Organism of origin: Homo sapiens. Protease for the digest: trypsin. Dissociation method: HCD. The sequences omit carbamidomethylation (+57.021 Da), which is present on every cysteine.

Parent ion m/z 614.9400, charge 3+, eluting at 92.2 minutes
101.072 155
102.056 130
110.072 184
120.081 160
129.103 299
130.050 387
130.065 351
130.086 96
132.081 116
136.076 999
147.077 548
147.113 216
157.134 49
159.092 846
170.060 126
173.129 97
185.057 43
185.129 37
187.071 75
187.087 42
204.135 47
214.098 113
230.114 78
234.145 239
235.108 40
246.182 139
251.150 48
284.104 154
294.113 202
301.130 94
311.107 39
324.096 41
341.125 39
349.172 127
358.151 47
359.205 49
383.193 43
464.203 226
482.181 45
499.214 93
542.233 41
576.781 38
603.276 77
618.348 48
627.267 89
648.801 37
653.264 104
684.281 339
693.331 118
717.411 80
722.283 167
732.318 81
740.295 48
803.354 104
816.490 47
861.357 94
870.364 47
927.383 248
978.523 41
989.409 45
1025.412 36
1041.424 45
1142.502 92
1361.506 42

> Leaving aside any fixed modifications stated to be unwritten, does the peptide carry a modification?
Yes, this peptide carries deamidation on N12.

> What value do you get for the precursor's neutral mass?
Applying (m/z − 1.00728) × 3 yields 1841.798 Da.

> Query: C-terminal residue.
Residue: lysine (K).

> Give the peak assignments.
y1: 147.113
y2: 234.145
y3: 349.172
y4: 464.203
y5: 627.267
y6: 684.281
y7: 870.364
y8: 927.383
y9: 1041.424
y1-H2O: 129.103
y1-NH3: 130.086
b9-NH3: 1142.502
a1: 101.072
a2: 230.114
int(WN): 301.130
int(WNG): 358.151
imm E: 102.056
imm Y: 136.076
imm W: 159.092

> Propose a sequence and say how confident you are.
QEVMKWNGWGYN[+0.9840]DSK, probability 0.99

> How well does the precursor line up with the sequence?
Error in ppm: -3.3 (calculated m/z 614.9420).

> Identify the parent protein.
Alkyldihydroxyacetonephosphate synthase, peroxisomal (AGPS, O00116), residues 88 to 102.

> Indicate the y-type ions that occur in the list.
y1, y2, y3, y4, y5, y6, y7, y8 and y9.

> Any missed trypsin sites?
1, after K5.